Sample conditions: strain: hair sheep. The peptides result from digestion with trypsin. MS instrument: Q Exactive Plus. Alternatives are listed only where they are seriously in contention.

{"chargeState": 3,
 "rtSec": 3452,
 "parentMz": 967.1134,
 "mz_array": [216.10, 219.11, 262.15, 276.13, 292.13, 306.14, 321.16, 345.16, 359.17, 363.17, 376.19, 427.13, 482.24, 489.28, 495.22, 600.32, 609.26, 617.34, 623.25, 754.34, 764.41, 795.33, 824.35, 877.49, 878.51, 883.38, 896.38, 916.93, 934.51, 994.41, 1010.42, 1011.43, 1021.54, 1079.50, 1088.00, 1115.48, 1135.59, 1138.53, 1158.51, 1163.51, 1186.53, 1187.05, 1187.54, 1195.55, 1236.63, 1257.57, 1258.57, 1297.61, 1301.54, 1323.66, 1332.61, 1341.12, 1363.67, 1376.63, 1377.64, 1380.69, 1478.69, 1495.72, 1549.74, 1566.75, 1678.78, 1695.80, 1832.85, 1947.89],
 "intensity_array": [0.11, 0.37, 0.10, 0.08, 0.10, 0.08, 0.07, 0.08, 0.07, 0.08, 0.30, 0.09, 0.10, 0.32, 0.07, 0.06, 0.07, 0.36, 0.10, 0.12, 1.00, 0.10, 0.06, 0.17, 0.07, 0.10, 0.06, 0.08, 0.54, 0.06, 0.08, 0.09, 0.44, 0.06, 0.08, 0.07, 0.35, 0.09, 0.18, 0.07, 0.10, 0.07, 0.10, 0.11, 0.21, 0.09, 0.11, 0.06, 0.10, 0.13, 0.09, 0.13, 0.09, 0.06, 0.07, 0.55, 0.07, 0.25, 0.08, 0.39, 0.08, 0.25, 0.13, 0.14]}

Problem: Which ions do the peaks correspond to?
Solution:
216.10	int NT
219.11	b2
262.15	y2
276.13	int FQ
292.13	int SGF
306.14	b3
345.16	b4-H2O
359.17	y3-NH3
363.17	b4
376.19	y3
489.28	y4
617.34	y5
764.41	y6
877.49	y7
916.93	y17²⁺
934.51	y8
1021.54	y9
1079.50	y21-NH3²⁺
1088.00	y21²⁺
1135.59	y10
1138.53	y22²⁺
1186.53	b12-H2O
1187.54	b12-H2O isotope
1195.55	y23²⁺
1236.63	y11
1297.61	y25²⁺
1323.66	y12
1341.12	y26²⁺
1363.67	y13-NH3
1376.63	y27²⁺
1380.69	y13
1478.69	y14-NH3
1495.72	y14
1549.74	y15-NH3
1566.75	y15
1678.78	y16-NH3
1695.80	y16
1832.85	y17
1947.89	y18

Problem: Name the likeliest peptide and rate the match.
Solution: FASGFNTGAVDHEADGSTNSGIFQINSR
Chance of being right: 99%

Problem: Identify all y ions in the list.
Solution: y2, y3, y4, y5, y6, y7, y8, y9, y10, y11, y12, y13, y14, y15, y16, y17, y18, y21, y22, y23, y25, y26 and y27.

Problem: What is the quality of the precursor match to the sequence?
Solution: Computed m/z 967.1129, giving +0.5 ppm error.

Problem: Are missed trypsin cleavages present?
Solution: Zero.